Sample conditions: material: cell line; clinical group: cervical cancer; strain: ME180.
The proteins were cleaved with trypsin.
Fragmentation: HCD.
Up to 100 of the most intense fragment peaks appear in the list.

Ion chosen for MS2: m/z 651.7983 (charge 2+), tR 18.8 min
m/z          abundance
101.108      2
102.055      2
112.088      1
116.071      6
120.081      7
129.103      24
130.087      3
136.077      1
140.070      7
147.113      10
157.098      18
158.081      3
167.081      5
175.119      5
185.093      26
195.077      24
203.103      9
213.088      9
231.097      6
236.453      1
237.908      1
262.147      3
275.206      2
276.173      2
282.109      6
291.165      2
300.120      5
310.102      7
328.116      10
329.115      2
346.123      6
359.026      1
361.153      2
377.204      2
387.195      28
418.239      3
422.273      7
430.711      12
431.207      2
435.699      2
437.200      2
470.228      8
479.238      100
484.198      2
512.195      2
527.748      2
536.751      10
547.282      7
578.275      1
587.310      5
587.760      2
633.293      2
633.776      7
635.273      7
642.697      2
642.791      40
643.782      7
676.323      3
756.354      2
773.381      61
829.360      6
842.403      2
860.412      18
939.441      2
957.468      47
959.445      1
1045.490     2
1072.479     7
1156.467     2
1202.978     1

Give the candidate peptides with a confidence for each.
1) ETDPSPEERDK - near certain

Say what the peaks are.
* 147.113 = y1
* 418.239 = y3
* 547.282 = y4
* 676.323 = y5
* 773.381 = y6
* 387.195 = y6^2+
* 860.412 = y7
* 430.711 = y7^2+
* 957.468 = y8
* 479.238 = y8^2+
* 1072.479 = y9
* 536.751 = y9^2+
* 231.097 = b2
* 346.123 = b3
* 1156.467 = b10
* 129.103 = y1-H2O
* 130.087 = y1-NH3
* 756.354 = y6-NH3
* 842.403 = y7-H2O
* 939.441 = y8-H2O
* 470.228 = y8-H2O^2+
* 527.748 = y9-H2O^2+
* 578.275 = y10-H2O^2+
* 213.088 = b2-H2O
* 328.116 = b3-H2O
* 512.195 = b5-H2O
* 102.055 = a1
* 203.103 = a2
* 642.791 = parent-H2O^2+
* 157.098 = int PS-CO
* 167.081 = int PS-H2O
* 185.093 = int PS
* 282.109 = int DPS-H2O
* 300.120 = int DPS
* 101.108 = Imm-K
* 112.088 = Imm-R-NH3

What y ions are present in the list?
y1, y3, y4, y5, y6, y7, y8 and y9.

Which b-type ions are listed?
b2, b3 and b10.

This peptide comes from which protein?
Band 4.1-like protein 1 (EPB41L1, Q9H4G0), residues 866 to 876.

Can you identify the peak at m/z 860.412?
The ion at m/z 860.412 is y7, corresponding to the last 7 residues (SPEERDK), charge 1+.